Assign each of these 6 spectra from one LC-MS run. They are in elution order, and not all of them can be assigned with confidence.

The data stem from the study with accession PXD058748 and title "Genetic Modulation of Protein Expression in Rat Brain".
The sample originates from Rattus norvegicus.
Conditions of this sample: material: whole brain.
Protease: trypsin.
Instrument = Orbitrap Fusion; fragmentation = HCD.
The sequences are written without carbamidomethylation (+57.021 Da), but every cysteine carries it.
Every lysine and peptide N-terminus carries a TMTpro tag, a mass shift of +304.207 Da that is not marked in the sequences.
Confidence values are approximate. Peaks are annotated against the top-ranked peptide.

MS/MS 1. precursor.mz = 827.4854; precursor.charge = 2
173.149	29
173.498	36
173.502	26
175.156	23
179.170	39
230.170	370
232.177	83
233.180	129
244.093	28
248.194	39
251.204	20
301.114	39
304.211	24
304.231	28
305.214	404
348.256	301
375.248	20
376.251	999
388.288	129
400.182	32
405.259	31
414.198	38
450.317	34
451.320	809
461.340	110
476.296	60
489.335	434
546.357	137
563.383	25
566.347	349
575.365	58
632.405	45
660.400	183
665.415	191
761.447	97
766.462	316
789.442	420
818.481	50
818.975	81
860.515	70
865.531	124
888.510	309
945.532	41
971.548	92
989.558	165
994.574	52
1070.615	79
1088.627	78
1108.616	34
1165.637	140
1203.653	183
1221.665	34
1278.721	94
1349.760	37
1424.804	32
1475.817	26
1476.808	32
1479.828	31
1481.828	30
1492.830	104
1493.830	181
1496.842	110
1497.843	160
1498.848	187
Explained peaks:
mz,ion
244.093,internal NE
301.114,internal GNE
305.214,tag ion
348.256,a1
376.251,b1
400.182,internal GNEV
414.198,internal IGNE
451.320,y1
461.340,a2
489.335,b2
546.357,b3
566.347,y2
632.405,a4
660.400,b4
665.415,y3
761.447,a5
766.462,y4
789.442,b5
818.481,prec-18^2
818.975,prec-17^2
860.515,a6
865.531,y5
888.510,b6
971.548,b7-18
989.558,b7
994.574,y6
1070.615,b8-18
1088.627,b8
1108.616,y7
1165.637,y8
1203.653,b9
1278.721,y9
First choice: AIGNEVTVDK [near certain]
Theoretical neutral mass: 1652.9594 Da
Mass error: -1.9 ppm
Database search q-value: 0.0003
Source protein: CDC16 cell division cycle 16 homolog (S. cerevisiae) (Cdc16, Q4V884)

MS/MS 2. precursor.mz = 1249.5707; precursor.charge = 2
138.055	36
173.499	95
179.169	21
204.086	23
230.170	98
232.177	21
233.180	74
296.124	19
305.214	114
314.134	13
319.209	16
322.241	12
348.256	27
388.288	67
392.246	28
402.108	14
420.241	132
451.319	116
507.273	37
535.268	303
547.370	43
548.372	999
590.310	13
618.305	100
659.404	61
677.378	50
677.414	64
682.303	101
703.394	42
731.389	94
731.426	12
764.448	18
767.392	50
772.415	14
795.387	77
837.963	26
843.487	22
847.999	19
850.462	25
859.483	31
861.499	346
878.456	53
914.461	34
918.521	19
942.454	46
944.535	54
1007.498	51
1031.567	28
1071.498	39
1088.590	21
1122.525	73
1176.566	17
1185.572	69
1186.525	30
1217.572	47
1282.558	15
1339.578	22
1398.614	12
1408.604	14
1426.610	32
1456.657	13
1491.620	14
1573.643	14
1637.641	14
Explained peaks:
mz,ion
296.124,internal PSE-18
305.214,tag ion
314.134,internal PSE
392.246,a1
420.241,b1
451.319,y1
507.273,a2
535.268,b2
548.372,y2
618.305,b3-64
659.404,y3-18
677.414,y3
682.303,b3
731.389,b4-64
764.448,y4
767.392,a4
795.387,b4
843.487,y5-18
861.499,y5
878.456,b5-64
914.461,a5
942.454,b5
944.535,y6-64
1007.498,b6-64
1031.567,y7-64
1071.498,b6
1088.590,y8-64
1122.525,b7-64
1186.525,b7
1217.572,prec-64^2
1282.558,b8-64
1339.578,b9-64
1426.610,b10-64
1573.643,b11-64
1637.641,b11
First choice: DDM[+15.9949]IFEDCGSM[+15.9949]PSEPK [near certain]
Theoretical neutral mass: 2497.1308 Da
Mass error: -1.6 ppm
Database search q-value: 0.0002
Source protein: Sodium/potassium-transporting ATPase subunit beta-1 (Atp1b1, P07340)

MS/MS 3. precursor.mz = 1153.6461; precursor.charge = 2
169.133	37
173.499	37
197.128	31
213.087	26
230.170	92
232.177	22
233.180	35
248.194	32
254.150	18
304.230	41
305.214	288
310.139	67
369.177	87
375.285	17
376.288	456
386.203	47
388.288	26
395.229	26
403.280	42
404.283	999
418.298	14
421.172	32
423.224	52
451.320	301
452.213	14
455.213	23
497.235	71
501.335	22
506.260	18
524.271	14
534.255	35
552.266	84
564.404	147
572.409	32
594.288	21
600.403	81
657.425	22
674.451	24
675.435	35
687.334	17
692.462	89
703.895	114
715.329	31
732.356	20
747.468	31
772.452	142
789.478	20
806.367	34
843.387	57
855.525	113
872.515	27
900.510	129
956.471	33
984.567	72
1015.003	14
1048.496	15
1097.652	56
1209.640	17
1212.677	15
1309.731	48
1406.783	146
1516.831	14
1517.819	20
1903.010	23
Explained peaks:
mz,ion
169.133,internal PV-28
197.128,internal PV
213.087,internal PD
254.150,internal PVG
305.214,tag ion
310.139,internal PPD
369.177,internal PVGD
376.288,a1
404.283,b1
421.172,internal EYQ
423.224,internal PPDI
451.320,y1
455.213,internal PDIE
497.235,internal PVGDQ
501.335,b2
534.255,internal IEYQ
552.266,internal PPDIE
564.404,y2
572.409,a3
594.288,internal PVGDQP
600.403,b3
657.425,b4
674.451,y3-18
675.435,y3-17
692.462,y3
703.895,y9^2
715.329,internal PPDIEY
772.452,b5
855.525,y4
872.515,a6
900.510,b6
984.567,y5
1097.652,y6
1209.640,b9
1212.677,y7
1309.731,y8
1406.783,y9
1516.831,y10-18
1517.819,y10-17
1903.010,y14
First choice: VPVGDQPPDIEYQIK [near certain]
Theoretical neutral mass: 2305.2815 Da
Mass error: -1.7 ppm
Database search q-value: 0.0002
Source protein: Dynamin-2 (Dnm2, P39052)

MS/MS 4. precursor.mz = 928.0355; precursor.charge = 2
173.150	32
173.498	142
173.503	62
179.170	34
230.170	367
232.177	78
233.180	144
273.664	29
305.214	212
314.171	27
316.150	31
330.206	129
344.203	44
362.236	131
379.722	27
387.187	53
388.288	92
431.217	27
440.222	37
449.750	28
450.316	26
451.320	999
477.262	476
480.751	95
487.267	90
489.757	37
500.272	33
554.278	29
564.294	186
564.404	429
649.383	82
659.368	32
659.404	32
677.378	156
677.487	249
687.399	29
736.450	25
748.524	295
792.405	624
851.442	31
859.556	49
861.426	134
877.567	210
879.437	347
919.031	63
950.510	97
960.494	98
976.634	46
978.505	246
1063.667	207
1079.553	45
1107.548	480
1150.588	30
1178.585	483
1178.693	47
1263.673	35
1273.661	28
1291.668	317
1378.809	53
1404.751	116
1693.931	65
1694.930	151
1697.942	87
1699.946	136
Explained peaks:
mz,ion
305.214,tag ion
314.171,internal EAL
316.150,internal DSL
362.236,b1
387.187,internal SVEA
451.320,y1
477.262,b2
564.294,b3
564.404,y2
649.383,a4
659.368,b4-18
677.378,b4
677.487,y3
748.524,y4
792.405,b5
851.442,a6
859.556,y5-18
861.426,b6-18
877.567,y5
879.437,b6
919.031,prec-18^2
950.510,a7
960.494,b7-18
976.634,y6
978.505,b7
1063.667,y7
1079.553,a8
1107.548,b8
1150.588,a9
1178.585,b9
1178.693,y8
1263.673,a10
1273.661,b10-18
1291.668,b10
1378.809,y10
1404.751,b11
First choice: GDSLDSVEALIK [toss-up] or GDSLDSVEALLK [toss-up]
Leucine and isoleucine cannot be told apart here.

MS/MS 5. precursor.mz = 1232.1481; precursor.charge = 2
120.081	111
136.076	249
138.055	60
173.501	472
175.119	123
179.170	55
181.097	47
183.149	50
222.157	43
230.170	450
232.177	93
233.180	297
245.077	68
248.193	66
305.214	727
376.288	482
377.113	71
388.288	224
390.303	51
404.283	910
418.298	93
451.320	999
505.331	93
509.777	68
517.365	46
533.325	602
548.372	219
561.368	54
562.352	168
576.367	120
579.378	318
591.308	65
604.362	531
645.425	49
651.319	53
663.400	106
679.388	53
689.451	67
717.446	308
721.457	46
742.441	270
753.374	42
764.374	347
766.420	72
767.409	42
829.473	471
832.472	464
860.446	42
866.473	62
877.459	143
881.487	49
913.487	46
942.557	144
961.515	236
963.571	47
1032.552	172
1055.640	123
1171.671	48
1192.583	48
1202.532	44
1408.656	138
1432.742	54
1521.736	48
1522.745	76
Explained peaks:
mz,ion
136.076,immonium Y
245.077,internal DE
305.214,tag ion
376.288,a1
377.113,internal CTD
404.283,b1
451.320,y1
505.331,a2
533.325,b2
561.368,y2-18
562.352,y2-17
576.367,a3
579.378,y2
604.362,b3
689.451,a4
717.446,b4
742.441,y3
829.473,y4
832.472,b5
942.557,y5
961.515,b6
1032.552,b7
1055.640,y6
1192.583,b8
1408.656,b10
1521.736,b11
1522.745,b11+i
First choice: VEALDEACTDLLSYQK [near certain]
Theoretical neutral mass: 2462.2860 Da
Mass error: -1.8 ppm
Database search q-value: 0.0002
Source protein: Phosphorylase b kinase regulatory subunit alpha, skeletal muscle isoform (Phka1, Q64649)

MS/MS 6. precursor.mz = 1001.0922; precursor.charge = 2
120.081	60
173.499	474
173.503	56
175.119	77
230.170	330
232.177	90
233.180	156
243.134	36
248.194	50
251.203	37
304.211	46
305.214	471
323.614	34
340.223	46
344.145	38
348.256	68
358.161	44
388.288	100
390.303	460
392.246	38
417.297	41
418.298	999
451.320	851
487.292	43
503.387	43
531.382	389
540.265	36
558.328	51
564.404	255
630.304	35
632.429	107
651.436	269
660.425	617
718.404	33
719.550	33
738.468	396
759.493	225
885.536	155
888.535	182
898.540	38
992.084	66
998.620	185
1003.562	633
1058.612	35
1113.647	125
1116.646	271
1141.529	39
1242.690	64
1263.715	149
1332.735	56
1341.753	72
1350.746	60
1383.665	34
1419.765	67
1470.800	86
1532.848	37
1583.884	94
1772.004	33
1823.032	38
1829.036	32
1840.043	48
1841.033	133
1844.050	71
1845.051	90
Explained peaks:
mz,ion
120.081,immonium F
243.134,internal LE
305.214,tag ion
344.145,internal VED
358.161,internal EVE
390.303,a1
418.298,b1
451.320,y1
503.387,a2
531.382,b2
564.404,y2
632.429,a3
651.436,y3
660.425,b3
738.468,y4
759.493,b4
885.536,y5
888.535,b5
992.084,prec-18^2
998.620,y6
1003.562,b6
1113.647,y7
1116.646,b7
1242.690,y8
1263.715,b8
1332.735,b9-18
1341.753,y9
1350.746,b9
1419.765,b10-18
1470.800,y10
1532.848,b11-18
1583.884,y11
First choice: ILEVEDLFSSLK [near certain]
Theoretical neutral mass: 2000.1691 Da
Mass error: +0.4 ppm
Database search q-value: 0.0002
Source protein: Protein PALS1 (Pals1, B4F7E7)